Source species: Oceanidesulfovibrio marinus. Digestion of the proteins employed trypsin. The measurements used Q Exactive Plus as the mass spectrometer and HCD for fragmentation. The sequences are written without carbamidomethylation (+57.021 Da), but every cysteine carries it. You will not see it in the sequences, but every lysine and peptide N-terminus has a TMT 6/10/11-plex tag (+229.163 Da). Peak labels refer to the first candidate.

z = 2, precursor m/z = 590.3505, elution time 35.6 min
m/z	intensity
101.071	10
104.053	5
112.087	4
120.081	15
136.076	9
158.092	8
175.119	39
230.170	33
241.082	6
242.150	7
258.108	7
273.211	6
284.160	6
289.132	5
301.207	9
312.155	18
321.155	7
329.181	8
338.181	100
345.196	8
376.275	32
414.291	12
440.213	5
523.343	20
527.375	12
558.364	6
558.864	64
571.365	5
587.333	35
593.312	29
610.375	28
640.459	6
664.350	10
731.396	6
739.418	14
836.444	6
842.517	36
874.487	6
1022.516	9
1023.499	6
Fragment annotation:
338.181 y2
175.119 y1
842.517 b6
230.170 whole tag
527.375 b3
414.291 b2
301.207 b1
136.076 imm. Y
158.092 y1-NH3
321.155 y2-NH3
640.459 b4
273.211 a1
112.087 imm. R-NH3
Best match: ALIISDYR, very strong, 99%
PTMs: only the fixed ones; Chemical formula: C51[13C]4H91N12[15N]O15; Calculated mass: 1178.6862 Da; Precursor mass error: +0.2 ppm; Share of listed intensity explained: 43%; Bonds covered: 6 of 7; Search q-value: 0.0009; Precursor neutral mass: 1178.686 Da; Cleavage: one end was not made by the enzyme; Residues the ladder does not order: S5-D6